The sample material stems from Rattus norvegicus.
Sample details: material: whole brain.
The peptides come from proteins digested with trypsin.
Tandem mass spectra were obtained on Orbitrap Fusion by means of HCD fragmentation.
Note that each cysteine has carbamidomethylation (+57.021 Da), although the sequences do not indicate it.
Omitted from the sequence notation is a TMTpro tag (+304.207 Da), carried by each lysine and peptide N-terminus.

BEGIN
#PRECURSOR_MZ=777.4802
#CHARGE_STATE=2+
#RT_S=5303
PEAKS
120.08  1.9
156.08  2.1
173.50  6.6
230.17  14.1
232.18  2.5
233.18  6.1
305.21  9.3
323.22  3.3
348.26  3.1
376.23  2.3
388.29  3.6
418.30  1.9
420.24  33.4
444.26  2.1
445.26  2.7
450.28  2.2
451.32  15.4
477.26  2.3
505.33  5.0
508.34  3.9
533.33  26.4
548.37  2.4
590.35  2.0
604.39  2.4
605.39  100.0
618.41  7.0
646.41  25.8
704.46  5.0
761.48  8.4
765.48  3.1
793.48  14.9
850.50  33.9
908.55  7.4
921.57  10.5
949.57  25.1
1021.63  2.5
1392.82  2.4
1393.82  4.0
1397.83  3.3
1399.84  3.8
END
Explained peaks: y1 +K 451.32 | y2 +G 508.34 | y3 +P 605.39 | y4 +V 704.46 | y5 +G 761.48 | y6 +F 908.55 | y7 +L 1021.63 | b1 +D 420.24 | b2 +L 533.33 | b3 +L 646.41 | b4 +F 793.48 | b5 +G 850.50 | b6 +V 949.57 | a2 505.33 | a3 618.41 | a4 765.48 | a6 921.57 | immonium F 120.08 | whole tag 305.21
Plausible peptides:
#1 DLLFGVPGK (firm)
Formula: C61[13C]14H122N12[15N]4O18
Calculated mass: 1552.9474 Da
Precursor error: -1.0 ppm
Neutral mass: 1552.946 Da